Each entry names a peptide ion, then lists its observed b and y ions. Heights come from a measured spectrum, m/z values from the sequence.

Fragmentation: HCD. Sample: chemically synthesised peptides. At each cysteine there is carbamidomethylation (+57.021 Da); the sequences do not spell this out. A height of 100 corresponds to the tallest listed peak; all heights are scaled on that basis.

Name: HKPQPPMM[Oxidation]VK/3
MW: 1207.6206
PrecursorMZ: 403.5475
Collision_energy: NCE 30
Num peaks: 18
147.113 17 y1
182.111 2 b3²⁺
246.140 6 b4²⁺
246.181 8 y2
266.161 31 b2
294.666 27 b5²⁺
311.159 8 y5²⁺
343.193 8 b6²⁺
359.685 47 y6²⁺
363.214 8 b3
393.217 16 y3
408.713 17 b7²⁺
482.231 10 b8²⁺
491.272 24 b4
524.257 16 y4
531.765 2 b9²⁺
621.310 100 y5
718.363 63 y6

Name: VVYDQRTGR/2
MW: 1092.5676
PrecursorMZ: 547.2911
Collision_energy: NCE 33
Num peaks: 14
175.119 17 y1
199.144 24 b2
232.140 3 y2
309.178 100 y5²⁺
333.188 9 y3
366.691 4 y6²⁺
448.223 18 y7²⁺
497.757 19 y8²⁺
617.348 6 y5
732.375 4 y6
761.394 5 b6
862.442 3 b7
895.438 10 y7
919.463 6 b8

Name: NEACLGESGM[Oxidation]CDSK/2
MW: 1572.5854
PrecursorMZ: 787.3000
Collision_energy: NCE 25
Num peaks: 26
147.113 2 y1
234.145 8 y2
244.093 45 b2
315.130 34 b3
349.172 3 y3
475.161 26 b4
509.202 6 y4
550.223 2 y10²⁺
588.245 14 b5
630.239 9 y11²⁺
645.266 4 b6
656.238 3 y5
665.757 22 y12²⁺
713.259 16 y6
730.279 4 y13²⁺
774.309 7 b7
800.291 35 y7
861.341 3 b8
929.334 16 y8
986.355 100 y9
1065.398 3 b10
1099.439 43 y10
1259.470 40 y11
1330.507 30 y12
1340.455 3 b12
1427.487 1 b13

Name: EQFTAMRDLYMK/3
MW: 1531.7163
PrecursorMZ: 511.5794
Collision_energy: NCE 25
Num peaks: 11
147.113 9 y1
258.108 3 b2
278.153 3 y2
413.218 5 y6²⁺
441.217 1 y3
478.738 17 y7²⁺
514.257 49 y8²⁺
554.301 2 y4
564.781 63 y9²⁺
638.315 100 y10²⁺
702.344 3 y11²⁺

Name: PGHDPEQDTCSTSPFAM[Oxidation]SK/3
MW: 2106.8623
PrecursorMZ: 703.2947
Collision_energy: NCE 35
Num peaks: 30
147.113 6 y1
155.081 3 b2
234.145 11 y2
252.614 2 b5²⁺
292.140 18 b3
317.135 8 b6²⁺
348.673 35 y6²⁺
381.180 28 y3
392.189 6 y7²⁺
407.167 100 b4
438.678 44 b8²⁺
452.217 26 y4
486.229 5 y9²⁺
489.202 18 b9²⁺
569.217 7 b10²⁺
599.286 17 y5
612.733 2 b11²⁺
696.339 80 y6
761.321 16 b7
783.371 30 y7
876.348 19 b8
884.418 16 y8
971.450 19 y9
977.396 13 b9
977.401 13 y17²⁺
1131.481 6 y10
1137.427 5 b10
1224.459 2 b11
1232.529 2 y11
1412.538 2 b13

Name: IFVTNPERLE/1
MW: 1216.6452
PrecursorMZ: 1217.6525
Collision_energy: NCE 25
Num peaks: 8
261.160 5 b2
417.246 70 y3
575.319 6 b5
643.341 38 y5
757.384 13 y6
957.500 60 y8
957.515 60 b8
1070.599 100 b9

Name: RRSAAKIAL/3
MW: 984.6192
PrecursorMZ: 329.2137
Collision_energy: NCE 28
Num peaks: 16
132.102 29 y1
157.108 2 b2²⁺
200.624 1 b3²⁺
203.139 15 y2
236.143 2 b4²⁺
271.662 4 b5²⁺
313.210 1 b2
335.709 100 b6²⁺
392.251 23 b7²⁺
427.770 31 b8²⁺
444.318 1 y4
471.279 1 b4
515.355 1 y5
542.316 5 b5
670.411 10 b6
783.495 1 b7